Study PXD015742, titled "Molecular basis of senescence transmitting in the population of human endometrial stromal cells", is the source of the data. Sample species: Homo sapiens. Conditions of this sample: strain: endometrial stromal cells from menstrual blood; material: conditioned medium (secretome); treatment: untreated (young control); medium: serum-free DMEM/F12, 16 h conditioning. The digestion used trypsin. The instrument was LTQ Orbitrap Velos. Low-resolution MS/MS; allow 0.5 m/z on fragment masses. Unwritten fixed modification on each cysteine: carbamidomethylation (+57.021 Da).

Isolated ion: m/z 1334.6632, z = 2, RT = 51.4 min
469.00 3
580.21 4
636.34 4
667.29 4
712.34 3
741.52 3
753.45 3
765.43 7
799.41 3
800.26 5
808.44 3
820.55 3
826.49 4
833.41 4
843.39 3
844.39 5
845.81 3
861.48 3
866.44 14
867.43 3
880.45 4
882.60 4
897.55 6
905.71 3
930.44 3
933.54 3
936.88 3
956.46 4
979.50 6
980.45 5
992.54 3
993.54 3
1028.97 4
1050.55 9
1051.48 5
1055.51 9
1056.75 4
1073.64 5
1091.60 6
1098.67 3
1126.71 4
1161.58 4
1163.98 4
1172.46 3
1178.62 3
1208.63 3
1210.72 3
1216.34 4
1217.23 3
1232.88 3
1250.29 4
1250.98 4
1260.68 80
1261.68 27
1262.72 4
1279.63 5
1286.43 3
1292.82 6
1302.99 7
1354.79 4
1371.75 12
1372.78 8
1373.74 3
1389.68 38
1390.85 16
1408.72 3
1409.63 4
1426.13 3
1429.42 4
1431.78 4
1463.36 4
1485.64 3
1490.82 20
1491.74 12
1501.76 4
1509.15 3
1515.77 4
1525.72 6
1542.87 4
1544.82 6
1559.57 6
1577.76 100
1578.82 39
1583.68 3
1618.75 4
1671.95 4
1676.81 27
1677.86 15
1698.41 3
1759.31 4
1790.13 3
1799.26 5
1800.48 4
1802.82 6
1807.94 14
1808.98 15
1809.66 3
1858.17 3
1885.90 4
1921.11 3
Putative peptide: SASSSTINLMVSTEPLALTETDICK
ID confidence: firm
Could also be: none close
Modifications: only the fixed ones
Formula: C111H190N28O43S2
Calculated mass: 2667.2983 Da
Error: +5.1 ppm
Cleavages seen: 11 of 24
Protein match: Collagen alpha-3(VI) chain (COL6A3, P12111)
Protein positions: 3089-3113
Taxon: Homo sapiens
Observed mass: 2667.312 Da
Annotation: y5 (636.34), y6 (765.43), a9 (833.41), b9-H2O (843.39), b9-NH3 (844.39), b9 (861.48), y7 (866.44), y7 M+1 (867.43), y8 (979.50), b10 (992.54), y9 (1050.55), y9 M+1 (1051.48), b11-H2O (1073.64), b11 (1091.60), b12-NH3 (1161.58), b12 (1178.62), y11 (1260.68), b13 (1279.63), y12-H2O (1371.75), y12 (1389.68), y12 M+1 (1390.85), b14 (1408.72), y13 (1490.82), y13 M+1 (1491.74), y14 (1577.76), y14 M+1 (1578.82), b16 (1618.75), b17-H2O (1671.95), y15 (1676.81), y15 M+1 (1677.86), y16 (1807.94), y16 M+1 (1808.98), b19-H2O (1885.90)